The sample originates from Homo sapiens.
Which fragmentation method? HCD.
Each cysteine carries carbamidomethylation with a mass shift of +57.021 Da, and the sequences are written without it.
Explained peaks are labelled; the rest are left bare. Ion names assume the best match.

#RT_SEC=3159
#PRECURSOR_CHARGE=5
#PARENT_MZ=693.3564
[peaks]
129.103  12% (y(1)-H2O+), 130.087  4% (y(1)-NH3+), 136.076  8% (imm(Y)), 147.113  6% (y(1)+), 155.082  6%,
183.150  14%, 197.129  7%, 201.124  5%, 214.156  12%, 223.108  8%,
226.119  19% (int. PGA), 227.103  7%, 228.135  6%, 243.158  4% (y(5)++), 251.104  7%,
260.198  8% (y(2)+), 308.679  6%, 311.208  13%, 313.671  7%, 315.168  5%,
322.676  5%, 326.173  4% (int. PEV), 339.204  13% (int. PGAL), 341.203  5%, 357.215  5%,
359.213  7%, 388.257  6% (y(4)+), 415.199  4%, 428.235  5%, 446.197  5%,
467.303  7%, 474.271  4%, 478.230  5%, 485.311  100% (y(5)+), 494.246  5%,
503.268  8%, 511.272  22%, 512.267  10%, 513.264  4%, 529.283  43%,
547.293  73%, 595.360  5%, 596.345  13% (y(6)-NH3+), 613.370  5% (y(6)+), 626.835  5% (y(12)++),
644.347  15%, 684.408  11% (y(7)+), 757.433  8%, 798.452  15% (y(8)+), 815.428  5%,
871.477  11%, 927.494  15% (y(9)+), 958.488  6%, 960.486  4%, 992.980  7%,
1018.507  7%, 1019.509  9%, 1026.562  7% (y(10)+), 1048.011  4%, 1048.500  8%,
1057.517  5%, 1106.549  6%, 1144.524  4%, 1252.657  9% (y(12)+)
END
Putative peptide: (carb)-PKQFKTQQYYNVLKQICPEVENAQPGALK (prob. 0.90)
Modified residues: carbamylation on the N-terminus; Theoretical neutral mass: 3461.7766 Da; Mass error: -8.9 ppm; Explained intensity: 39%; Bond coverage: 10 of 28; Species: Homo sapiens; Order taken from the database: P1-C17, P18-E19, G26-A27